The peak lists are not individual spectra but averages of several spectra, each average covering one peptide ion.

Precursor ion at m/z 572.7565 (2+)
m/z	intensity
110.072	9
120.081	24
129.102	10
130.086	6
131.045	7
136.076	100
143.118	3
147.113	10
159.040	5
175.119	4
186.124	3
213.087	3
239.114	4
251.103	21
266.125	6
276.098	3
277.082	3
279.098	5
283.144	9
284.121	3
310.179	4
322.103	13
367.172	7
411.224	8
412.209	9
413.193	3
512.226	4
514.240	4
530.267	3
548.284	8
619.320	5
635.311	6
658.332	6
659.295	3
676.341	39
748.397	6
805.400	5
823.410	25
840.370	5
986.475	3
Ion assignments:
- 147.113: y1
- 310.179: y2
- 411.224: y3
- 548.284: y4
- 619.320: y5
- 676.341: y6
- 823.410: y7
- 412.209: y7(2+)
- 986.475: y8
- 159.040: b1
- 322.103: b2
- 129.102: y1-H2O
- 130.086: y1-NH3
- 530.267: y4-H2O
- 658.332: y6-H2O
- 805.400: y7-H2O
- 131.045: a1
- 239.114: internal-HT
- 266.125: internal-GAH
- 367.172: internal-GAHT
- 413.193: internal-FGAH
- 110.072: H immonium
- 120.081: F immonium
- 136.076: Y immonium
Top hit: (carb)-DYFGAHTYK (near certain, 99%)
Modifications: carbamylation on the N-terminus
Chemical formula: C53H69N13O16
Cleavages seen: 8 of 8
From protein: 6-phosphogluconate dehydrogenase, decarboxylating (gnd, P00350)
Position in protein: 446-454
Organism: Escherichia coli
Order not fixed by the main ion series: none

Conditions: Sample origin: Escherichia coli. The fragments were produced by HCD.